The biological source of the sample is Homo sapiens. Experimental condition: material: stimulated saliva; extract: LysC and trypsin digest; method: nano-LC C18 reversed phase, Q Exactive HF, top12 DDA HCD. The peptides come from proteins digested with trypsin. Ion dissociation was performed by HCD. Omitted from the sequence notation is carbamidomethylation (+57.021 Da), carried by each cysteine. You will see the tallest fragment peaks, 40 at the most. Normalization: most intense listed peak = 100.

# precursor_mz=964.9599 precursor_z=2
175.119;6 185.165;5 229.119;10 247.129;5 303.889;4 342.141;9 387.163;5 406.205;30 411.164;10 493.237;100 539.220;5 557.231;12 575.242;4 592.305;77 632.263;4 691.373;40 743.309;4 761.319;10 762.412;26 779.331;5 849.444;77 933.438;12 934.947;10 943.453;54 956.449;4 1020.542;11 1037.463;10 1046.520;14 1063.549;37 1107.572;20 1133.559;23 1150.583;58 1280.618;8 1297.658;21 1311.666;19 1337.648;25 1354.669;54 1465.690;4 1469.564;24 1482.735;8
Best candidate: TSGGGSQGFSGR(+0.98)SAVVSGSSR
Confidence in the match: almost certain, 99%
PTMs: citrullination on R12
Matched intensity: 75%
Cleavages seen: 12 of 20
Organism: Homo sapiens
Neutral mass: 1927.905 Da
Peak assignments: y5 at 493.237 | y6 at 592.305 | y9 at 849.444 | y12 at 1150.583 | y14 at 1354.669 | y7 at 691.373 | y11 at 1063.549 | y4 at 406.205 | y8 at 762.412 | y14-NH3 at 1337.648 | y12-NH3 at 1133.559 | y13 at 1297.658 | y11-NH3 at 1046.520 | b7-H2O at 557.231 | b9-H2O at 761.319 | b5-H2O at 342.141 | y15 at 1482.735 | y13-NH3 at 1280.618 | y1 at 175.119 | b9 at 779.331 | b7 at 575.242 | b8 at 632.263 | precursor-NH3++ at 956.449